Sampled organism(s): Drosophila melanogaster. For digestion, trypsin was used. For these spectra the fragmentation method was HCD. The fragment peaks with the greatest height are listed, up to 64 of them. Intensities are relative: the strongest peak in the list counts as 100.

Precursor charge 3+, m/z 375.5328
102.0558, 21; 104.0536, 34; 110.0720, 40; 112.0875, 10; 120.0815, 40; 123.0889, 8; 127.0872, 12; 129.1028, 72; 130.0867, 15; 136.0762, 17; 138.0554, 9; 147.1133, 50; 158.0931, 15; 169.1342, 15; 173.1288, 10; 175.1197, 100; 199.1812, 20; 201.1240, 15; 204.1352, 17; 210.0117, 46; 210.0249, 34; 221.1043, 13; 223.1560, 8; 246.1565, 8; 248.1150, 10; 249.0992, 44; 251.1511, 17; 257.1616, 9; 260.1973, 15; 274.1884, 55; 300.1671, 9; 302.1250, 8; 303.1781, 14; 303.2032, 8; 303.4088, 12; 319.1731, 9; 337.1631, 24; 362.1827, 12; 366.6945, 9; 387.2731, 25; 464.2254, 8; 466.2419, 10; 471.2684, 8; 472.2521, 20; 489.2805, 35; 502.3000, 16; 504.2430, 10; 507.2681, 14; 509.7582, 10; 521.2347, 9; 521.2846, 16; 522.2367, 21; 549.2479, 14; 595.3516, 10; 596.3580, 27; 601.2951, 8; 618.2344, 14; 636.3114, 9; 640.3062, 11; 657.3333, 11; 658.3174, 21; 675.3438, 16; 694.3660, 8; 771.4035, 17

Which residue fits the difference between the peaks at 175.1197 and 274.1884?
The gap comes to 99.0687. The residue that fits is valine (V), residue mass 99.0684.

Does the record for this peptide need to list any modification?
No reportable modification.

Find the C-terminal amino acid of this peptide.
Arginine [R].

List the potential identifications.
* AQHLGENTVR, 99%

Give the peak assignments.
102.0558 Imm-E, 110.0720 Imm-H, 112.0875 Imm-R-NH3, 158.0931 y1-NH3, 175.1197 y1, 257.1616 y2-NH3, 274.1884 y2, 337.1631 b3, 471.2684 y4-H2O, 472.2521 y4-NH3, 489.2805 y4, 507.2681 b5, 601.2951 y5-NH3, 636.3114 b6, 657.3333 y6-H2O, 658.3174 y6-NH3, 675.3438 y6, 771.4035 y7-NH3

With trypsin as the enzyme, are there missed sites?
No, none.

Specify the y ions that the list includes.
y1, y2, y4 and y6.